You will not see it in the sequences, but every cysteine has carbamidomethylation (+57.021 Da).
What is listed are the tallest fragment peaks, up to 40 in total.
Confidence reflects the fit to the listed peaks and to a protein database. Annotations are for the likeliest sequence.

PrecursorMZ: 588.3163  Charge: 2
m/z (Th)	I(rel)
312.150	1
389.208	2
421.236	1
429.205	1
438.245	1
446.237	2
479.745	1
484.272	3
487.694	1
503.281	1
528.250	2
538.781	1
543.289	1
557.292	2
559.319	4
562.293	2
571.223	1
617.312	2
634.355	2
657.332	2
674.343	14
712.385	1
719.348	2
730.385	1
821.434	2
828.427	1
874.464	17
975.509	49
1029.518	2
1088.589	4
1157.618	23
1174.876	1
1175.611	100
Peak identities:
- 389.208: y4
- 446.237: y5
- 559.319: y6
- 674.343: y7
- 874.464: y8
- 975.509: y9
- 1088.589: y10
- 617.312: b5
- 479.745: b9++
- 1029.518: b10
- 429.205: y5-NH3
- 484.272: b4-H2O
- 712.385: b6-H2O
Leading candidate: SLTK[Lactyl]DLGGNAK
Est. probability: 0.90
PTMs: lactylation on K4; Intensity explained: 41%; Backbone bonds with an ion: 9 of 10; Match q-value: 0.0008; From protein: Isocitrate dehydrogenase [NAD] subunit alpha, mitochondrial (Idh3a, Q9D6R2); Position in protein: 340-350; Species: Mus musculus

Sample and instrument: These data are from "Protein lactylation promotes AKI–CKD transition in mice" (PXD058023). Sample origin: Mus musculus. The proteins underwent trypsin digestion. The spectra were recorded on timsTOF Pro. These are deconvoluted peaks, so an ion of higher charge, the precursor included, can appear at its 1+ m/z.